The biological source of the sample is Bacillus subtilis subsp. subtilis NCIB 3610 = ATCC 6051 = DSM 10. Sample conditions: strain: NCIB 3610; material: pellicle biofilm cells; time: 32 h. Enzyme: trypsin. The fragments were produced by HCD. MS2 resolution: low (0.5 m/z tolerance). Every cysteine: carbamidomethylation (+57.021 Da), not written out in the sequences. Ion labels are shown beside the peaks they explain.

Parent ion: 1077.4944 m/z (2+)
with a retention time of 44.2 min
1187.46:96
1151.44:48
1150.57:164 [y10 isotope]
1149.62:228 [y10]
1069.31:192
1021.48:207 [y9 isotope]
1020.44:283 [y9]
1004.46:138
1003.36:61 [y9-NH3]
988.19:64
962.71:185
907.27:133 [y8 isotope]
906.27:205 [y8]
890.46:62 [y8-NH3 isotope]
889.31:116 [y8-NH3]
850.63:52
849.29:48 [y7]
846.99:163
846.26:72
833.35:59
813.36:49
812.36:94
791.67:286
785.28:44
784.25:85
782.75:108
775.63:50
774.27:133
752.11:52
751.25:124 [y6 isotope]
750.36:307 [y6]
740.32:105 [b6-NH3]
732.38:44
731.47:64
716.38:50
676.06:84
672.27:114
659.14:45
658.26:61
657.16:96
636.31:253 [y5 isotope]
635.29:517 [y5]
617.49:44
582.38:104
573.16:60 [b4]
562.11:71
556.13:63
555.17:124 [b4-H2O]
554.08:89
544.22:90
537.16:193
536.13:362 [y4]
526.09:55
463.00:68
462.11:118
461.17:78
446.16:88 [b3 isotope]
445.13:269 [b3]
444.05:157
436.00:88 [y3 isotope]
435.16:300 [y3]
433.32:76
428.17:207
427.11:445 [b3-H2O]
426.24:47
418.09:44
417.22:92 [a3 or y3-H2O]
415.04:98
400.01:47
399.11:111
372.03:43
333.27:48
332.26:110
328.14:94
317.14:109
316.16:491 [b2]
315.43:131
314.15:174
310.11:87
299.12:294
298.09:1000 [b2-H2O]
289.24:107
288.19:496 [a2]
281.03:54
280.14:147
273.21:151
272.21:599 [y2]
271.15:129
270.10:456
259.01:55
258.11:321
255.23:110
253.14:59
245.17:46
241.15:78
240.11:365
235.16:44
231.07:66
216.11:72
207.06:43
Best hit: EWEQPSFTENGVDVTYPR
Confidence: confident
Molecular formula: C96H136N24O33; Calculated monoisotopic mass: 2152.9702 Da; Precursor mass error: +1.9 ppm; Share of listed intensity explained: 48%; Cleavages seen: 12 of 17; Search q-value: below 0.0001; Observed mass: 2152.974 Da; Order not fixed by the main ion series: E1-W2, P5-T8, P17-R18